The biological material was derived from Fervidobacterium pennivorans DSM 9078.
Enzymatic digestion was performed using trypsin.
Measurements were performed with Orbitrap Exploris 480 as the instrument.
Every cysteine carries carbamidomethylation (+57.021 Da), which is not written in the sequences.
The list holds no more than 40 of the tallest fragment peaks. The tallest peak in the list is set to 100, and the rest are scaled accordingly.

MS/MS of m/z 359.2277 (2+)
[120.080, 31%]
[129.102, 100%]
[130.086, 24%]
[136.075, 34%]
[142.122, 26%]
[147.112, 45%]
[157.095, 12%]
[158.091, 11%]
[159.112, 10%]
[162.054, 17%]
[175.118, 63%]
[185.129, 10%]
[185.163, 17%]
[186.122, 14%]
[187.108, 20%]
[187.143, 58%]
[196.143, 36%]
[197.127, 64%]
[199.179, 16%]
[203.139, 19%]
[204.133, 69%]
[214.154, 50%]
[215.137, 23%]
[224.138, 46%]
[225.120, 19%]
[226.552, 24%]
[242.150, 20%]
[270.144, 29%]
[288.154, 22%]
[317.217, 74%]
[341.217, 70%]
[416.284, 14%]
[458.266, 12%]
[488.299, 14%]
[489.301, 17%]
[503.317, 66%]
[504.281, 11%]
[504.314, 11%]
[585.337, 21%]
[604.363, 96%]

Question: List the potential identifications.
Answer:
1. ITSVLGK 99%

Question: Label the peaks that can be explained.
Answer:
129.102,y1-H2O+
130.086,y1-NH3+
147.112,y1+
186.122,y2-H2O+
187.108,y2-NH3+
187.143,a2+
197.127,b2-H2O+
204.133,y2+
215.137,b2+
270.144,internal TSV-H2O
288.154,internal TSV
317.217,y3+
416.284,y4+
503.317,y5+
604.363,y6+

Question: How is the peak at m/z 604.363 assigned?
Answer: The peak at m/z 604.363 is assigned to y6+, which represents the last 6 residues (TSVLGK), charge 1+.